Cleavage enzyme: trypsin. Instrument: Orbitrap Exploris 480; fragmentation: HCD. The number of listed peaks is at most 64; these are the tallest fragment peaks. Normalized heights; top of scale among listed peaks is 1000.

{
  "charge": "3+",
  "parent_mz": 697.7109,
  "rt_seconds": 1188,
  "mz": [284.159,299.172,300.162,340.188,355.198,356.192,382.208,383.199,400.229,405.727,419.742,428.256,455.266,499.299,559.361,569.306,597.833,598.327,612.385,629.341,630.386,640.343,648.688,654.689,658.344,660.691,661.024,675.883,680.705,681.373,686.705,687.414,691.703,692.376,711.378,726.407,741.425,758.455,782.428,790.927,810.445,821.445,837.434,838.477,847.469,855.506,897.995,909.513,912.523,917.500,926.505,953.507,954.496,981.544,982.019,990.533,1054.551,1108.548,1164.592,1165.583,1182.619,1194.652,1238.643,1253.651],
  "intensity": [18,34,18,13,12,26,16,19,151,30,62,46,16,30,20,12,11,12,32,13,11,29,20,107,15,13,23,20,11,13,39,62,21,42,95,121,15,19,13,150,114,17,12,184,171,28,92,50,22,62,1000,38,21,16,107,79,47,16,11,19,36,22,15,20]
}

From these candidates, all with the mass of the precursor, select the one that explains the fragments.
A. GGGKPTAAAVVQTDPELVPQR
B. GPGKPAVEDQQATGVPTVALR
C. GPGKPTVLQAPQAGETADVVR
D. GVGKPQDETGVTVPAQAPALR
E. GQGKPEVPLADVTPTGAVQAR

(A)

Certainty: 0.99
Explained peaks: {"y_3": 400.229, "y_4": 499.299, "y_5": 612.385, "y_6": 741.425, "y_7": 838.477, "y_7(2+)": 419.742, "y_8": 953.507, "y_9": 1054.551, "y_10": 1182.619, "b_4": 300.162, "b_7": 569.306, "b_8": 640.343, "b_9": 711.378, "b_9(2+)": 356.192, "b_10": 810.445, "b_10(2+)": 405.727, "b_11": 909.513, "b_11(2+)": 455.266, "b_14": 1253.651, "y_3-NH3": 383.199, "y_7-NH3": 821.445, "y_10-H2O": 1164.592, "y_10-NH3": 1165.583, "precursor-H2O(3+)": 691.703, "PEL internal": 340.188}